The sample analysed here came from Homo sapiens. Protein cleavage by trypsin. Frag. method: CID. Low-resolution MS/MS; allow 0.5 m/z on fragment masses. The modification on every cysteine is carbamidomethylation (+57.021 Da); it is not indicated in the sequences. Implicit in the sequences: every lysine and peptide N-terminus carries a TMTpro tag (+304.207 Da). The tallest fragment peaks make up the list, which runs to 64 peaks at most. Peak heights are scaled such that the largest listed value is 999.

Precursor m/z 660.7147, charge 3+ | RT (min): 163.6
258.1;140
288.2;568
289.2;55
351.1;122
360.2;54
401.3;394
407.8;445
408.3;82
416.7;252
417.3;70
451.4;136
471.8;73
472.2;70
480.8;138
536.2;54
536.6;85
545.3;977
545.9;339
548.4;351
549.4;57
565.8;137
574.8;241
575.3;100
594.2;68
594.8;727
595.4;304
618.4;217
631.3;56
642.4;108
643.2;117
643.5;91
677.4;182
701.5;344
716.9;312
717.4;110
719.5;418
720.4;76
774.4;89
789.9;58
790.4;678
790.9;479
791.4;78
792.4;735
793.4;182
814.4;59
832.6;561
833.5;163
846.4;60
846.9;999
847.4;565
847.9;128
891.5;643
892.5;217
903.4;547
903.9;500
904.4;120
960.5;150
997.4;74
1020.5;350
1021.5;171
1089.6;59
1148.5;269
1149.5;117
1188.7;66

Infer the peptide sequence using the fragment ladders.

The precursor has m/z 660.7147 and charge 3+, which gives a neutral mass of 1979.122 Da.

We read the y series from the C-terminus, starting from water plus a proton (19.018):
y2 288.2: +269.2 = a gap that may be L/I + R (this step gives no order)
y3 401.3: +113.1 = L/I
y4 548.4: +147.1 = F
y5 677.4: +129.0 = E
y6 792.4: +115.0 = D
y7 891.5: +99.1 = V
y8 1020.5: +129.0 = E
y9 1148.5: +128.0 = Q
Remaining mass between the last y ion and MH+: 831.6 = a stretch that the mass alone does not identify

b fragments, read from the N-terminus, starting with one proton (1.007):
b ion 618.4: +617.4 = a stretch that the mass alone does not identify
b ion 719.5: +101.1 = T
b ion 832.6: +113.1 = L/I
b ion 960.5: +127.9 = Q
b ion 1089.6: +129.1 = E
b ion 1188.7: +99.1 = V

From these steps alone: <617.4>TLQEVDEFL<269.2>. L is written for L/I.

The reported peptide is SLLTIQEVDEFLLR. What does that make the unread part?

617.4 Da is [TMTpro]-SLL, whose residues add up to 617.407.
269.2 Da is LR, whose residues add up to 269.185.
Total: 1979.126 Da calculated, 1979.122 Da from the precursor.

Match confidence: firm, 99%
Ion assignments: [(288.2, "y2"), (401.3, "y3"), (480.8, "b6^2"), (536.6, "b7-H2O^2"), (545.3, "b7^2"), (548.4, "y4"), (549.4, "y4 13C"), (565.8, "y9-H2O^2"), (574.8, "y9^2"), (594.8, "b8^2"), (618.4, "b3"), (631.3, "y10^2"), (677.4, "y5"), (701.5, "b4-H2O"), (716.9, "b10^2"), (719.5, "b4"), (720.4, "b4 13C"), (774.4, "y6-H2O"), (790.4, "b11^2"), (792.4, "y6"), (793.4, "y6 13C"), (832.6, "b5"), (833.5, "b5 13C"), (846.9, "b12^2"), (891.5, "y7"), (892.5, "y7 13C"), (903.4, "b13^2"), (960.5, "b6"), (1020.5, "y8"), (1021.5, "y8 13C"), (1089.6, "b7"), (1148.5, "y9"), (1149.5, "y9 13C"), (1188.7, "b8")]